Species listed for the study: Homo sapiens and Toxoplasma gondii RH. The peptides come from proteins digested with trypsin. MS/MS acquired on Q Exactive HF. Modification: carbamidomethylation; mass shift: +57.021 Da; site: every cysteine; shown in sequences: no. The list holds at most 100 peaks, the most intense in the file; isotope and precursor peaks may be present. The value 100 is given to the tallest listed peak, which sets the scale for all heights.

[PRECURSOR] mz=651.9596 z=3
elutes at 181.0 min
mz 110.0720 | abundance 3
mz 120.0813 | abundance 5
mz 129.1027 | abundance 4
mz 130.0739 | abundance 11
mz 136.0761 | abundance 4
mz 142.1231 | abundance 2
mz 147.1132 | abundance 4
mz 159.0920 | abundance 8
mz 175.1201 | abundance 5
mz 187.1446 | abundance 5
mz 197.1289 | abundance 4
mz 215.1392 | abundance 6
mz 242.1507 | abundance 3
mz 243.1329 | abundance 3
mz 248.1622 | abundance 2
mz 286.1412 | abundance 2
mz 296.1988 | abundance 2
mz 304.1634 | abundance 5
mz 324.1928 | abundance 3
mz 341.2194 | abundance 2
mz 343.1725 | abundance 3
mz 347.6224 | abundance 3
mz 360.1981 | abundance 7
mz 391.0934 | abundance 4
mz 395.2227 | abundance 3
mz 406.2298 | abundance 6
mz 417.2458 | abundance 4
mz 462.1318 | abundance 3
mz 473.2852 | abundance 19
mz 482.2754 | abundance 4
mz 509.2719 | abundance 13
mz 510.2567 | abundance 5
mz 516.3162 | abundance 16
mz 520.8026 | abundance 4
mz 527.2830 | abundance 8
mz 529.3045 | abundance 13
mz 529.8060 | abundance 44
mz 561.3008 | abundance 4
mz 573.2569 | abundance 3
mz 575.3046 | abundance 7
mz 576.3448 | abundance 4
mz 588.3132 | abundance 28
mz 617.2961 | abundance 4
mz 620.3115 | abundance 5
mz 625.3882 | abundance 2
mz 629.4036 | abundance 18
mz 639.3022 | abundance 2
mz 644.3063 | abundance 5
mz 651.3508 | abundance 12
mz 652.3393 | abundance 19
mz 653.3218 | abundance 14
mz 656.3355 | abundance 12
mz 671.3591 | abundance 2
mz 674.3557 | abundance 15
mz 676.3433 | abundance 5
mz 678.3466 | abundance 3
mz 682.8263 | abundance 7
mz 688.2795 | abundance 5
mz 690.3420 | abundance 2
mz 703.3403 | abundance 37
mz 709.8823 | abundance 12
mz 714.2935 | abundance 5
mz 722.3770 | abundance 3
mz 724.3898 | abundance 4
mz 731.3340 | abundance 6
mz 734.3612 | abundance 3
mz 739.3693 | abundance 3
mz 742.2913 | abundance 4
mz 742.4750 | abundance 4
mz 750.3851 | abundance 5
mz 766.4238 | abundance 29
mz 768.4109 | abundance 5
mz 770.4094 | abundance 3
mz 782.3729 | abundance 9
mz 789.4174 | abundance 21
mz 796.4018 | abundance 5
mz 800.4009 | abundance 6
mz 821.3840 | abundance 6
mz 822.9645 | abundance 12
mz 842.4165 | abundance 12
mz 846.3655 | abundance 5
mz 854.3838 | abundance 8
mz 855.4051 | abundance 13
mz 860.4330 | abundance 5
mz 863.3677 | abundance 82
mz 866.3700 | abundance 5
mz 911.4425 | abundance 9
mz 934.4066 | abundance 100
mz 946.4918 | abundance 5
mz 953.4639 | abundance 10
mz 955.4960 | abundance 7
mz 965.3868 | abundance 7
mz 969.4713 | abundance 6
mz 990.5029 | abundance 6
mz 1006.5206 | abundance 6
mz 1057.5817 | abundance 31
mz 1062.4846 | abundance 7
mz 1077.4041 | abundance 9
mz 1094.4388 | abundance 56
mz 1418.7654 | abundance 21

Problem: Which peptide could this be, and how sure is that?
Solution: QLVADFWCACDDIQGR
Match confidence: 0.99

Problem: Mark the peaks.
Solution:
y8	934.4066
y7	863.3677
y9	1094.4388
y6	703.3403
y5	588.3132
y4	473.2852
b6	674.3557
b5-H2O	509.2719
b7-H2O	842.4165
b6-H2O	656.3355
y9-NH3	1077.4041
immonium W	159.0920
b5	527.2830
y3	360.1981
immonium F	120.0813
y11++	714.2935
b7	860.4330
b5-NH3	510.2567
y1	175.1201
int(CDD)	391.0934
y3-NH3	343.1725
b2	242.1507
b3-NH3	324.1928
int(ACDD)	462.1318
int(VAD)	286.1412
b3	341.2194